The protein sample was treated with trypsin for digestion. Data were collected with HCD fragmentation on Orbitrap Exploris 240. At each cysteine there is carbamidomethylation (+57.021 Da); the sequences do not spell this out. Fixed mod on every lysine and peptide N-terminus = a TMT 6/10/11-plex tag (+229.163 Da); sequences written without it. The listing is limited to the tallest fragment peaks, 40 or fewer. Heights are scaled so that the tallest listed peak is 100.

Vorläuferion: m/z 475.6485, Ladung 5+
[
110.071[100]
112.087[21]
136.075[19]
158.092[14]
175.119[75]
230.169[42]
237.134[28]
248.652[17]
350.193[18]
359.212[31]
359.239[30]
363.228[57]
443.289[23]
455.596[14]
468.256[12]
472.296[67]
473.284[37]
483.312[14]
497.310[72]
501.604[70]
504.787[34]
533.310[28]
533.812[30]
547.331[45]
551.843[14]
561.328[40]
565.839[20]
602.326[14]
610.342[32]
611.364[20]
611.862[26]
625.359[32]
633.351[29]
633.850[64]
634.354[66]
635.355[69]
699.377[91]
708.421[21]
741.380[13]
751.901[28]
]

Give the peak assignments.
ion	m/z
y1	175.119
y3	359.239
y4^2	248.652
y6	610.342
y7	741.380
b5^2	497.310
b6^2	565.839
b10^2	751.901
b10^3	501.604
y1-NH3	158.092
immonium H	110.071
immonium R-NH3	112.087
immonium Y	136.075
tag ion	230.169

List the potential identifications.
SGVYKHEAGDMMGGHAIR
Match probability: 99%

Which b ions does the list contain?
b5, b6 and b10.

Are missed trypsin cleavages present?
Yes; the enzyme missed 1, after K5.

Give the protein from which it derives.
Cathepsin B (Ctsb, P10605), residues 264 to 281.